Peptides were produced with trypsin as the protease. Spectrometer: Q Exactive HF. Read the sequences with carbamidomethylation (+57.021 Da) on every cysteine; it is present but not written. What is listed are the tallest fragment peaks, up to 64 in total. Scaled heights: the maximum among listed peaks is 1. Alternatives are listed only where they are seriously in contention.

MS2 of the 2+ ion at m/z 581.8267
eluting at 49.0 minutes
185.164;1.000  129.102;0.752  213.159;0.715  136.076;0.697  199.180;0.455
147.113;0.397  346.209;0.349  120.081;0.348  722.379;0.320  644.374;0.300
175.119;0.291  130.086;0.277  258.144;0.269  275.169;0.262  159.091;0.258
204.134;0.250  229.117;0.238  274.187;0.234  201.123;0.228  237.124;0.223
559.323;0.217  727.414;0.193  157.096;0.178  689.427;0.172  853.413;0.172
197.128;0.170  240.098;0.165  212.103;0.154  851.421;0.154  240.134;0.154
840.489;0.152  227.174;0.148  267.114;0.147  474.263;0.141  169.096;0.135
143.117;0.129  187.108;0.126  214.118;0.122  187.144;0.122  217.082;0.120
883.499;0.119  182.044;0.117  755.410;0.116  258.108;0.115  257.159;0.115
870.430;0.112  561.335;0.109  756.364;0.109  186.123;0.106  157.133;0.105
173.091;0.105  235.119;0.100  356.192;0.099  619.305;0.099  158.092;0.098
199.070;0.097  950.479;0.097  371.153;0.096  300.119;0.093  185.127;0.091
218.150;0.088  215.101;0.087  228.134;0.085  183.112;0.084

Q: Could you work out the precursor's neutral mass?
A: Multiplying (m/z − 1.00728) by 2 gives a neutral mass of 1161.639 Da.

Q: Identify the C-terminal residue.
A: Lysine (K).

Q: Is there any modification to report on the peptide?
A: None.

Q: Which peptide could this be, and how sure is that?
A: VLVEYGGVAAGK (99%)

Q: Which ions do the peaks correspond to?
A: 129.102 [y(1)-18]; 130.086 [y(1)-17]; 136.076 [imm(Y)]; 147.113 [y(1)]; 185.164 [a(2)]; 186.123 [y(2)-18]; 187.108 [y(2)-17]; 204.134 [y(2)]; 213.159 [b(2)]; 214.118 [int. GGV]; 228.134 [int. GVA]; 257.159 [y(3)-18]; 258.144 [y(3)-17]; 275.169 [y(3)]; 346.209 [y(4)]; 559.323 [y(7)]; 722.379 [y(8)]; 851.421 [y(9)]; 950.479 [y(10)]